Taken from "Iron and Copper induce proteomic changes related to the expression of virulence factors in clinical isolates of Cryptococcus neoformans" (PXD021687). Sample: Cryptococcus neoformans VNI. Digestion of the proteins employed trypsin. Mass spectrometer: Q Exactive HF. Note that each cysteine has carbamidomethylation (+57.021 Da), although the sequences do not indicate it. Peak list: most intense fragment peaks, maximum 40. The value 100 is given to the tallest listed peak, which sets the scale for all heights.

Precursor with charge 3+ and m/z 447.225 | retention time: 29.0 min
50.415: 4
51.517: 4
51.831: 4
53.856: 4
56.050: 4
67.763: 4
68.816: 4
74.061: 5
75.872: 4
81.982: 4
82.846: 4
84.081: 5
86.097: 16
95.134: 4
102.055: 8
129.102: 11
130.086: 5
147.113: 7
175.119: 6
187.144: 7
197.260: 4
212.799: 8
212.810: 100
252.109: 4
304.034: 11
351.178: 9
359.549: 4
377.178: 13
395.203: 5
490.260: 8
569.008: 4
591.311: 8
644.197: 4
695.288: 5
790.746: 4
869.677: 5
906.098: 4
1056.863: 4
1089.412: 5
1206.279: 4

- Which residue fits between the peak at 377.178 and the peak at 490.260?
  Gap: 113.082 | Match: leucine or isoleucine (L/I) | Residue mass: 113.084

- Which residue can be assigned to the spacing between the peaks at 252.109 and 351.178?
  It works out to 99.069, which fits valine (V) (residue mass 99.068).

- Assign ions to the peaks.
  175.119 → y_1 +R
377.178 → y_3 +SD
490.260 → y_4 +I
591.311 → y_5 +T
252.109 → b_2 +NH
351.178 → b_3 +V
74.061 → immonium T
86.097 → immonium L/I
102.055 → immonium E

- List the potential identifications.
  NHVPTAETISDR
Certainty: very high, 99%

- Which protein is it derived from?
  Nucleosome assembly protein 1-like 1 (CNAG_02091, J9VML6), residues 203 to 214.

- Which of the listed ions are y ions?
  y1, y3, y4 and y5.